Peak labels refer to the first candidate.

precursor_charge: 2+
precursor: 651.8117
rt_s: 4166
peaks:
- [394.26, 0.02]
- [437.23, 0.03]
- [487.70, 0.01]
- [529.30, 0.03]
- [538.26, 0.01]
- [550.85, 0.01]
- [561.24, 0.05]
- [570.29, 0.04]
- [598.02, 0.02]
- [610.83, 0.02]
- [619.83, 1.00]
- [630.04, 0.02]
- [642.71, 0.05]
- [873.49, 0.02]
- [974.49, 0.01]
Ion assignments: 561.24 (b8++), 642.71 (prec-H2O++), 437.23 (b6++), 630.04 (y5+), 873.49 (b6+), 974.49 (b7+)
Ranking:
* (+229.16)-SRAEAETM(+15.99)Y | 0.90
PTMs: a TMT 6/10/11-plex tag on the N-terminus and oxidation on M8
Elemental formula: C51[13C]4H88N13[15N]O20S
Precursor mass error: -2.8 ppm
Share of listed intensity explained: 13%
Bonds covered: 4 of 8
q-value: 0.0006
Order not fixed by the main ion series: S1-E4, A5-E6

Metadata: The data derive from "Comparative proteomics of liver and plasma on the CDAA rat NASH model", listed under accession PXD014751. The material is from Rattus norvegicus. Experimental condition: strain: Han Wistar (RjHan:WI); time: 12 weeks on diet; diet: CDAA and CSAA animals mixed in one TMT plex. The digesting enzyme was trypsin. Acquired on Orbitrap Fusion Lumos with CID. Fragments were measured at unit resolution, so match them within 0.5 m/z.